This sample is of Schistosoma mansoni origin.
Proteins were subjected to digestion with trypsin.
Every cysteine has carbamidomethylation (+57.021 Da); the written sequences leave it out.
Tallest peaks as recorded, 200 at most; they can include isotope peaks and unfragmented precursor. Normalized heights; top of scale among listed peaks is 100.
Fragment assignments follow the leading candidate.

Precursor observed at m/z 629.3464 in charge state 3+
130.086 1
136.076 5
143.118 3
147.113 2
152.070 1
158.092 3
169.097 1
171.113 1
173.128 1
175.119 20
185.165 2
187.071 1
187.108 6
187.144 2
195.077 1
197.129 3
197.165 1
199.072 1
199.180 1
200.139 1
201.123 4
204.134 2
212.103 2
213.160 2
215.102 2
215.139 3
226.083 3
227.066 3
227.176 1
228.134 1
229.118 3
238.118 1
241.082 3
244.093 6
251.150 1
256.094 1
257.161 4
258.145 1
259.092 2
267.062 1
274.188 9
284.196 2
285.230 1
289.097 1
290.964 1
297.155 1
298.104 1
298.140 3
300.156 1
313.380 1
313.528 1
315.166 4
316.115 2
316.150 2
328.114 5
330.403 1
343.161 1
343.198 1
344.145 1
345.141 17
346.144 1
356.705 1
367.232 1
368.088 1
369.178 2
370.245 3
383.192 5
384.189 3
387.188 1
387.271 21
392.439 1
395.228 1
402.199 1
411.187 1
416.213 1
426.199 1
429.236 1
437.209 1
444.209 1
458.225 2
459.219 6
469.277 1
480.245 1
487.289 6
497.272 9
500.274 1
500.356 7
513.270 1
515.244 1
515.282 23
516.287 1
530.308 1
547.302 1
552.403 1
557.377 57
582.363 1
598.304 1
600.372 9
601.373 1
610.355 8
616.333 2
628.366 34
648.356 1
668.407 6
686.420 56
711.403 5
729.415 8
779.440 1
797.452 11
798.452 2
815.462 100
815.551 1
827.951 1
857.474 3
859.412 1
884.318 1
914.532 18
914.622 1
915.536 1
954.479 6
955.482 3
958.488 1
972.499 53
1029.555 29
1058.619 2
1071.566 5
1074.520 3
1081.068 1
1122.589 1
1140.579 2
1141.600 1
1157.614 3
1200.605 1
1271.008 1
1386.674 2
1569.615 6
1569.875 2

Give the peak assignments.
y1 175.119 | y2 274.188 | y3 387.271 | y4 500.356 | y5 557.377 | y6 686.420 | y7 815.462 | y8 914.532 | y9 1029.555 | y10 1157.614 | b2 200.139 | b3 315.166 | b4 402.199 | b5 515.282 | b5++ 258.145 | b7 729.415 | b8 857.474 | b8++ 429.236 | b9 972.499 | b10 1071.566 | b11 1200.605 | b13 1386.674 | y1-NH3 158.092 | y2-NH3 257.161 | y3-NH3 370.245 | y6-H2O 668.407 | y7-H2O 797.452 | y10-NH3 1140.579 | b3-H2O 297.155 | b3-NH3 298.140 | b4-H2O 384.189 | b5-H2O 497.272 | b6-H2O 610.355 | b7-H2O 711.403 | a5 487.289 | GI-CO internal 143.118 | GI internal 171.113 | SI-CO internal 173.128 | LV-CO internal 185.165 | AD internal 187.071 | DV-CO internal 187.108 | IT-CO internal 187.144 | IT-H2O internal 197.129 | II-CO internal 199.180 | SI internal 201.123 | LV internal 213.160 | DV internal 215.102 | IT internal 215.139 | II internal 227.176 | VE internal 229.118 | EE-H2O internal 241.082 | QD internal 244.093 | EE internal 259.092 | GIL internal 284.196 | EEG-H2O internal 298.104 | EGI internal 300.156 | EEG internal 316.115 | DSI internal 316.150 | QDV internal 343.161 | ITQ internal 343.198 | DVE internal 344.145 | TQD internal 345.141 | ADSI internal 387.188 | TQDV internal 444.209 | ITQD internal 458.225 | TQD internal M+1 346.144 | b5 M+1 516.287 | y7-H2O M+1 798.452 | y8 M+1 915.536

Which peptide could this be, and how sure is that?
  KADSIITQDVEEGILVR	high, 99%

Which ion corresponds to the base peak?
Identity of m/z 815.462: y7 - the last 7 residues (EEGILVR), charge 1+.